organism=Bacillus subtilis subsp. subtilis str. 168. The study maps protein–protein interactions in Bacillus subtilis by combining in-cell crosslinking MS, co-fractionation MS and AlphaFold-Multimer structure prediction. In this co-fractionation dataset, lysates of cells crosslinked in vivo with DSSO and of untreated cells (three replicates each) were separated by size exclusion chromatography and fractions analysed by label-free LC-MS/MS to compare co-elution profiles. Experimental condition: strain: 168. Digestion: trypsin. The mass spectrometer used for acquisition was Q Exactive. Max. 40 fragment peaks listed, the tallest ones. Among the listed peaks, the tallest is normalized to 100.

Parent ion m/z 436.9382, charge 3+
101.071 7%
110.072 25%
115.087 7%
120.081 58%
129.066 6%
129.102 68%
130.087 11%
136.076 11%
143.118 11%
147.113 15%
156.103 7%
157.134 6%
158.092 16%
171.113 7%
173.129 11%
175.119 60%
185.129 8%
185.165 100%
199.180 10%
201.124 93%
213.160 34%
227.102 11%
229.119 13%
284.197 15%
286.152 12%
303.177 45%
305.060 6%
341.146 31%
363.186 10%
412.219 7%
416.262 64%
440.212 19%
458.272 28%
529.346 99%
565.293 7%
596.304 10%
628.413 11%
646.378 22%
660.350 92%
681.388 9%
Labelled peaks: 158.092 -> y1-NH3 | 175.119 -> y1 | 284.197 -> int IIG | 286.152 -> y3-NH3 | 303.177 -> y3 | 341.146 -> int PEN | 416.262 -> y4 | 440.212 -> int PENV | 529.346 -> y5 | 565.293 -> b5-NH3 | 628.413 -> y6 | 681.388 -> b6
Leading candidate: IKPENVVIIGAR (confidence 90%)
Formula: C59H105N17O16 | Error: +0.2 ppm | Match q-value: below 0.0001 | Protein match: Arginase (rocF, P39138) | Protein's organism: Bacillus subtilis | Measured neutral mass: 1307.793 Da | Residues the ladder does not order: I1-V6, G10-A11